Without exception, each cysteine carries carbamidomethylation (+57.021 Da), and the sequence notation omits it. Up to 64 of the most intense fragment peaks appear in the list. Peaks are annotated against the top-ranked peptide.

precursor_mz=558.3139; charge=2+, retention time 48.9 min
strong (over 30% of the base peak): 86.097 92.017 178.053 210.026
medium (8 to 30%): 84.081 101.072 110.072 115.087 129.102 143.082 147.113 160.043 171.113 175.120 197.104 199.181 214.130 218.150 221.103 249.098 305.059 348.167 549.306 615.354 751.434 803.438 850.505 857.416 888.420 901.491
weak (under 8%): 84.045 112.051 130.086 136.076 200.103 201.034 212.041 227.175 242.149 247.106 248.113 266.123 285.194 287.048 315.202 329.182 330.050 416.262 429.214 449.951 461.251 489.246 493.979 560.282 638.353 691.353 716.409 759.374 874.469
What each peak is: 175.120 = y1, 416.262 = y4, 615.354 = y6, 716.409 = y7, 803.438 = y8, 874.469 = y9, 171.113 = b2, 242.149 = b3, 549.306 = parent-H2O++, 84.045 = imm Q-NH3, 86.097 = imm L/I, 101.072 = imm Q
Peptide: LGAASTAQAVAR - 0.95
Modified residues: none
Formula: C46H82N16O16
Mass error: +3.4 ppm
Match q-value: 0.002
Protein match: Probable transcriptional regulator (PA1136, Q9I4J9)

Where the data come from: organism=Pseudomonas aeruginosa PAO1. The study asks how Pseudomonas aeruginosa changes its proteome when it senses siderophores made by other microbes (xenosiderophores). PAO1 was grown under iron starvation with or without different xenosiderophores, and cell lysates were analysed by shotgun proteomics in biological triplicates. Sample conditions: strain: PAO1; material: cell lysate; medium: iron-starvation medium. Protease used: trypsin. Which instrument? Q Exactive.